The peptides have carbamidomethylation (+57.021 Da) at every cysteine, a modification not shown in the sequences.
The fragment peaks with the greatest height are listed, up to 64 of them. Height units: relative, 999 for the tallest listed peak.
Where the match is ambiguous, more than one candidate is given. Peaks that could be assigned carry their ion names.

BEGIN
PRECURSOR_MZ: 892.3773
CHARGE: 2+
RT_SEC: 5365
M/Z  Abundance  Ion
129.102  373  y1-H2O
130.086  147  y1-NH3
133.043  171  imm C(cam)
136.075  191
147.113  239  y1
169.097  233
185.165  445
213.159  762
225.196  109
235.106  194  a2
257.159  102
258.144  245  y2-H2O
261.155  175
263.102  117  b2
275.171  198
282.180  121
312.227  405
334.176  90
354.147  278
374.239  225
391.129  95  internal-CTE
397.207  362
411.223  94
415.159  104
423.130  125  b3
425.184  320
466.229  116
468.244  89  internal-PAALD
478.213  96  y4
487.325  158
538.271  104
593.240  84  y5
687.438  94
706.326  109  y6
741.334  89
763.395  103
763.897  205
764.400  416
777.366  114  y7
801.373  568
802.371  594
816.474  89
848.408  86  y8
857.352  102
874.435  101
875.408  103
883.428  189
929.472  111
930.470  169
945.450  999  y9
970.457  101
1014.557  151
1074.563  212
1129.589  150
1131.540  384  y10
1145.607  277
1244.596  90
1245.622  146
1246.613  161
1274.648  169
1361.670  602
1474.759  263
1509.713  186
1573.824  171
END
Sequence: DFCTEWPAALDSDEK, firm, 99%
Cleavages seen: 10 of 14 | Protein: Small ribosomal subunit protein mS35 (Mrps35, Q8BJZ4) | Protein's organism: Mus musculus

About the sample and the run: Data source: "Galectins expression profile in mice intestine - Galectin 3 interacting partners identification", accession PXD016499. The sample was sourced from Mus musculus. Sample details: strain: C57BL/6; material: jejunum enterocytes. Digestion: trypsin. Acquired with HCD fragmentation.